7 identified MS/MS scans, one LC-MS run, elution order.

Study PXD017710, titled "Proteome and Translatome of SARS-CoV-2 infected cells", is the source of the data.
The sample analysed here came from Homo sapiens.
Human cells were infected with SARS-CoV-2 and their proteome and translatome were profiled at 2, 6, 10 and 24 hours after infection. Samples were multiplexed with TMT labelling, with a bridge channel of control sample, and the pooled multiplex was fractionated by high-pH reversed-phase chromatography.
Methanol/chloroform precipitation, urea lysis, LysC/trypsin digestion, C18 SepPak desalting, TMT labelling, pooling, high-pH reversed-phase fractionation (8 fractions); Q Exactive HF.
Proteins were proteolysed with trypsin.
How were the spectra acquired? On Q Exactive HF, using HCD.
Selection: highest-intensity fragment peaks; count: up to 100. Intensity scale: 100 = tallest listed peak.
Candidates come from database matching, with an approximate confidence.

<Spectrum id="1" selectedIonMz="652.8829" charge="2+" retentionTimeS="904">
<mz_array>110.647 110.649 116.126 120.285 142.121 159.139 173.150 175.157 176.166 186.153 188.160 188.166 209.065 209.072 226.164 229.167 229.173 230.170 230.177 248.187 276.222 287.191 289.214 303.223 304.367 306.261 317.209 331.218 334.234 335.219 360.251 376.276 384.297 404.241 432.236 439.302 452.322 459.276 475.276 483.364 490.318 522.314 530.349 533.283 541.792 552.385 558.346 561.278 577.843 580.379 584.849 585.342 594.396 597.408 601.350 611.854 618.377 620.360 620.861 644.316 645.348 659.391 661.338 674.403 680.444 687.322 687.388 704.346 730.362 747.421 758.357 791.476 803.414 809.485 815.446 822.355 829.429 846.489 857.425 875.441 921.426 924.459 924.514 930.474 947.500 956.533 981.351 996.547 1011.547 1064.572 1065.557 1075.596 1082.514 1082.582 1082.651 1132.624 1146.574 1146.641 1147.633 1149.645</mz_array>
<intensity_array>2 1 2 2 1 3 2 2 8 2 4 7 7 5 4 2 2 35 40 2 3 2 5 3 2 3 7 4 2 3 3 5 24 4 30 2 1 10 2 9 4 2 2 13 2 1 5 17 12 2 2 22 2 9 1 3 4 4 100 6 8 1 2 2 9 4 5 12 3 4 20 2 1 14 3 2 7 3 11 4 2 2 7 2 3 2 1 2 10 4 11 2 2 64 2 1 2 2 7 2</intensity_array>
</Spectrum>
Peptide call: [TMT6plex]-TQVEQNK[TMT6plex]
How sure: high
Alternatives: none in contention
Chemical formula: C50[13C]8H99N13[15N]2O18; Explained intensity: 13%
Peak identities: 230.170 -> cleaved tag, 303.223 -> a1, 331.218 -> b1, 376.276 -> y1, 459.276 -> b2, 490.318 -> y2, 530.349 -> a3, 558.346 -> b3, 601.350 -> y3-17, 618.377 -> y3, 659.391 -> a4, 687.388 -> b4, 747.421 -> y4, 815.446 -> b5, 846.489 -> y5, 956.533 -> y6-18

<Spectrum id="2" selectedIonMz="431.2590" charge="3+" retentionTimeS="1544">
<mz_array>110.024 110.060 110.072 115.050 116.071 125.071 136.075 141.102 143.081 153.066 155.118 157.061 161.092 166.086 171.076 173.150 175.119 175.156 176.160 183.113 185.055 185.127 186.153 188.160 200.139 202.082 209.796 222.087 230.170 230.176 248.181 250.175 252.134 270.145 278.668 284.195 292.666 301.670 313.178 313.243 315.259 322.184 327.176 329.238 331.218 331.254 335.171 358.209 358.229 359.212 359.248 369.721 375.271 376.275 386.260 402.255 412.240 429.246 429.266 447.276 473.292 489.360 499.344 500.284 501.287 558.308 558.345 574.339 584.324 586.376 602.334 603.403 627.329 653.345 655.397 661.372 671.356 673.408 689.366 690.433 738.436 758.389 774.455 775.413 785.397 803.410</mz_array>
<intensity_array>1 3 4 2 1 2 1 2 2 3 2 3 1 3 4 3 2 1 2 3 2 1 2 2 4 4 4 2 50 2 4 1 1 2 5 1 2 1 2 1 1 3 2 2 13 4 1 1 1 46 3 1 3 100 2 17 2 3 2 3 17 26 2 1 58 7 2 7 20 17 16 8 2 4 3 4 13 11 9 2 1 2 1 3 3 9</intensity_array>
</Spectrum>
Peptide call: [TMT6plex]-EAATSNLK[TMT6plex]
How sure: very high
Alternatives: none in contention
Chemical formula: C50[13C]8H100N12[15N]2O18; Explained intensity: 77%
Peak identities: 143.081 -> int. AA, 202.082 -> int. SN, 230.170 -> cleaved tag, 331.218 -> a1, 359.212 -> b1, 359.248 -> y1-17, 376.275 -> y1, 402.255 -> a2, 412.240 -> b2-18, 473.292 -> a3, 489.360 -> y2, 501.287 -> b3, 574.339 -> a4, 584.324 -> b4-18, 586.376 -> y3-17, 602.334 -> b4, 603.403 -> y3, 661.372 -> a5, 671.356 -> b5-18, 673.408 -> y4-17, 689.366 -> b5, 690.433 -> y4, 774.455 -> y5-17, 775.413 -> a6, 785.397 -> b6-18, 803.410 -> b6

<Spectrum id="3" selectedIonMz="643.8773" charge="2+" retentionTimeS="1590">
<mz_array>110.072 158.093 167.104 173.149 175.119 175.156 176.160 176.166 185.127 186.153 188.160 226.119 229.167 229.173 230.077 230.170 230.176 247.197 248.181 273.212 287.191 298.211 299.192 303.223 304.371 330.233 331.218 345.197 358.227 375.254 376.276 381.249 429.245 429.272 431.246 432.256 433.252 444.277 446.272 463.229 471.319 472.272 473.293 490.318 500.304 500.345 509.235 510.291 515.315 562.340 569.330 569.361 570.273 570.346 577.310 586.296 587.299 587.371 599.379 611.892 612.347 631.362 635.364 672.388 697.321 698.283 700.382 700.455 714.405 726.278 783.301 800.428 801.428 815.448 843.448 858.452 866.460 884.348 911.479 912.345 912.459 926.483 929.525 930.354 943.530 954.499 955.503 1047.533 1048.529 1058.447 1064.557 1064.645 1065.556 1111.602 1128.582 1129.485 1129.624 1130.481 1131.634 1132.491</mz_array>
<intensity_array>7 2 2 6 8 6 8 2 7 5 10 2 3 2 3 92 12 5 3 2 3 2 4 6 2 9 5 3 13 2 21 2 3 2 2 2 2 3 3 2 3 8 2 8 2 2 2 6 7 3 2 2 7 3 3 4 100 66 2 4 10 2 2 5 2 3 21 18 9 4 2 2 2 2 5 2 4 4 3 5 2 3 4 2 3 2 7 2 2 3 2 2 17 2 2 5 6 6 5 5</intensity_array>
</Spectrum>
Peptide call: [TMT6plex]-QNDIPNK[TMT6plex]
How sure: very high
Alternatives: none in contention
Chemical formula: C50[13C]8H97N13[15N]2O17; Explained intensity: 56%
Peak identities: 230.077 -> int. ND, 230.170 -> cleaved tag, 330.233 -> a1, 358.227 -> b1, 376.276 -> y1, 444.277 -> a2, 472.272 -> b2, 473.293 -> y2-17, 490.318 -> y2, 569.361 -> y3-18, 570.273 -> b3-17, 570.346 -> y3-17, 587.299 -> b3, 587.371 -> y3, 635.364 -> prec-17^2, 672.388 -> a4, 700.382 -> b4, 700.455 -> y4, 911.479 -> b6, 929.525 -> y6

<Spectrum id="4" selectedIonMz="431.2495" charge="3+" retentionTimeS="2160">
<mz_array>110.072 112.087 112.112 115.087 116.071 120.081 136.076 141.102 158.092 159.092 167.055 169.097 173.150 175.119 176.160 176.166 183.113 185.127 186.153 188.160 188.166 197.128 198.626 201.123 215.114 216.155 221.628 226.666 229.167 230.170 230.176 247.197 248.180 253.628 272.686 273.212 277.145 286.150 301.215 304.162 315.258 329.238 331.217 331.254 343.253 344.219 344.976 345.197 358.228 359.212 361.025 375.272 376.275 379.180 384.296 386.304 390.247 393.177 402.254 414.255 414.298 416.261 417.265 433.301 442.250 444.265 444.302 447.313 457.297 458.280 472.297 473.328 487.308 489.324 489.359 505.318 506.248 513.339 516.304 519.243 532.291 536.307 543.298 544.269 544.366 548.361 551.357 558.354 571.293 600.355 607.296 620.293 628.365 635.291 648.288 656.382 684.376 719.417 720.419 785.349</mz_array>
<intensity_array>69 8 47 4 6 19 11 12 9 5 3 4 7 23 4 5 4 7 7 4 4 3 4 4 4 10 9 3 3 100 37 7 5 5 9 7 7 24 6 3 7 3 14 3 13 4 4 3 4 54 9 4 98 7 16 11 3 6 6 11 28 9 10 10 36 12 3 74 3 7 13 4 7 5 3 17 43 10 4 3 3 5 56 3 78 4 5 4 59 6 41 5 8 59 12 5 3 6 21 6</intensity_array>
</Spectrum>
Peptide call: [TMT6plex]-EM[Oxidation]ELPAK[TMT6plex]
How sure: very high
Alternatives: none in contention
Chemical formula: C51[13C]8H100N10[15N]2O17S; Explained intensity: 45%
Peak identities: 230.170 -> cleaved tag, 272.686 -> y3^2, 331.217 -> a1, 359.212 -> b1, 376.275 -> y1, 442.250 -> b2-64, 447.313 -> y2, 506.248 -> b2, 544.366 -> y3, 571.293 -> b3-64, 607.296 -> a3, 635.291 -> b3, 684.376 -> b4-64

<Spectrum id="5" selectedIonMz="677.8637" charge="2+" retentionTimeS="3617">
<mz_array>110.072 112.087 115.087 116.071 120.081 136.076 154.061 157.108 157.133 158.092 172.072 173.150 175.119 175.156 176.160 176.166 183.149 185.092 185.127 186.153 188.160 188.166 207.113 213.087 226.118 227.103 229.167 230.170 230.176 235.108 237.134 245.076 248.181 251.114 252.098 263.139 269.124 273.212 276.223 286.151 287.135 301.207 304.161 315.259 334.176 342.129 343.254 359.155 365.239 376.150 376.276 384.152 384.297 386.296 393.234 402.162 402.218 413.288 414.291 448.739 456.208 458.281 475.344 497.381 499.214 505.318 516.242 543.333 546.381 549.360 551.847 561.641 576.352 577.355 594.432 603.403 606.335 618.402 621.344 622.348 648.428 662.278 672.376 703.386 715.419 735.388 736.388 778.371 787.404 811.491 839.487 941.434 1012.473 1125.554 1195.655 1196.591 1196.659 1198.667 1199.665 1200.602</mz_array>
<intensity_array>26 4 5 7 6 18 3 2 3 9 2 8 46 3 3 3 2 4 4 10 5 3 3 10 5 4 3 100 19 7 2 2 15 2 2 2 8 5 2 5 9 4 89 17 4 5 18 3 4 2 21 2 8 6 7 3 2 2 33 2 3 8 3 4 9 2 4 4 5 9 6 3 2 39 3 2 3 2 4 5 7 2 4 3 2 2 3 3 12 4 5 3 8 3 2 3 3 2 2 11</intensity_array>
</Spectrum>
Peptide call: [TMT6plex]-IAYVYPDER
How sure: very high
Alternatives: none in contention
Chemical formula: C60[13C]4H96N13[15N]O18; Explained intensity: 59%
Peak identities: 112.087 -> imm R-17, 136.076 -> imm Y, 157.108 -> y1-18, 158.092 -> y1-17, 175.119 -> y1, 185.092 -> int. PD-28, 207.113 -> int. AY-28, 213.087 -> int. PD, 230.170 -> cleaved tag, 235.108 -> int. AY, 245.076 -> int. DE, 263.139 -> int. YV, 286.151 -> y2-18, 287.135 -> y2-17, 304.161 -> y2, 315.259 -> a1, 334.176 -> int. AYV, 342.129 -> int. PDE, 343.254 -> b1, 376.150 -> int. YPD, 386.296 -> a2, 402.162 -> y3-17, 414.291 -> b2, 499.214 -> y4-17, 516.242 -> y4, 549.360 -> a3, 577.355 -> b3, 662.278 -> y5-17, 778.371 -> y6, 811.491 -> a5, 839.487 -> b5, 941.434 -> y7, 1012.473 -> y8

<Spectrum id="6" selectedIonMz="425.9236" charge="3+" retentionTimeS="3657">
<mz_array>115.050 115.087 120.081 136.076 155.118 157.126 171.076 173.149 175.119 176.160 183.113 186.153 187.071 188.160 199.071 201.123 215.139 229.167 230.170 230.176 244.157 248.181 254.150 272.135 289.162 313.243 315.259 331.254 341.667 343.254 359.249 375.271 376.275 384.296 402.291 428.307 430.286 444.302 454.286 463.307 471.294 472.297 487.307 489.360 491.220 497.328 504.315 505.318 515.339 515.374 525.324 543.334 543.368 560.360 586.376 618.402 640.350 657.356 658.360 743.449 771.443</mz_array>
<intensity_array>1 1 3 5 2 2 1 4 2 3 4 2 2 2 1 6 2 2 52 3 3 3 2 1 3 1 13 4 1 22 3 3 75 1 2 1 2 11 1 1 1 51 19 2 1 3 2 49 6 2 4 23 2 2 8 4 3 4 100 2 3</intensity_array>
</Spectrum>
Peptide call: [TMT6plex]-LEADLEK[TMT6plex]
How sure: high
Alternatives: none in contention
Chemical formula: C51[13C]8H100N10[15N]2O18; Explained intensity: 82%
Peak identities: 187.071 -> int. AD, 230.170 -> cleaved tag, 244.157 -> y2-18^2, 315.259 -> a1, 343.254 -> b1, 359.249 -> y1-17, 376.275 -> y1, 444.302 -> a2, 454.286 -> b2-18, 472.297 -> b2, 487.307 -> y2-18, 505.318 -> y2, 515.339 -> a3, 525.324 -> b3-18, 543.334 -> b3, 618.402 -> y3, 640.350 -> b4-18, 658.360 -> b4, 743.449 -> a5, 771.443 -> b5

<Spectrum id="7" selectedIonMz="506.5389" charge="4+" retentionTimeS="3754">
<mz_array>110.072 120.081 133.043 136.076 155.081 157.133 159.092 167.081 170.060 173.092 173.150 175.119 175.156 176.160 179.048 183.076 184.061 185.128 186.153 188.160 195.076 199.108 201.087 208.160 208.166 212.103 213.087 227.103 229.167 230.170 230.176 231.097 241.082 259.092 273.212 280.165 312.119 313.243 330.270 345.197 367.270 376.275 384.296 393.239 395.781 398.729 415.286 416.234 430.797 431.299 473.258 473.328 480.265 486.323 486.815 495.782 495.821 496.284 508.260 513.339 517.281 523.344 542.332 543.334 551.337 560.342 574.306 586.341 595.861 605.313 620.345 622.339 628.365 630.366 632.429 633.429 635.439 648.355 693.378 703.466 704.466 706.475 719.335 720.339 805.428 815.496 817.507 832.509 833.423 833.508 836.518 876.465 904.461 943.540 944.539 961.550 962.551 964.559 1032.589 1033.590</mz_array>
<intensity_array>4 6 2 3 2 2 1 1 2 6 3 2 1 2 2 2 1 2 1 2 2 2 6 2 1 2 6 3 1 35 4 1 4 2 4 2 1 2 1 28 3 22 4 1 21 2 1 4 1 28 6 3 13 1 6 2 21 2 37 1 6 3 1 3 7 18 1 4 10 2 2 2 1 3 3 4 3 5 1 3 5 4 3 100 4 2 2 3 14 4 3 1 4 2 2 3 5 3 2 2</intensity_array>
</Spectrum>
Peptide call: [TMT6plex]-DYPDLAEEAGK[TMT6plex]K[TMT6plex]
How sure: very high
Alternatives: none in contention
Chemical formula: C82[13C]12H150N17[15N]3O28; Explained intensity: 70%
Peak identities: 136.076 -> imm Y, 157.133 -> int. LA-28, 173.092 -> int. AE-28, 183.076 -> int. AE-18, 185.128 -> int. LA, 201.087 -> int. AE, 213.087 -> int. PD, 230.170 -> cleaved tag, 231.097 -> int. EE-28, 241.082 -> int. EE-18, 259.092 -> int. EE, 345.197 -> b1, 367.270 -> y2^2, 376.275 -> y1, 395.781 -> y3^2, 415.286 -> int. GK[TMT6plex], 431.299 -> y4^2, 480.265 -> a2, 486.323 -> int. AGK[TMT6plex], 486.815 -> y5-18^2, 495.821 -> y5^2, 508.260 -> b2, 551.337 -> y6-18^2, 560.342 -> y6^2, 595.861 -> y7^2, 605.313 -> b3, 720.339 -> b4, 805.428 -> a5, 833.423 -> b5, 876.465 -> a6, 904.461 -> b6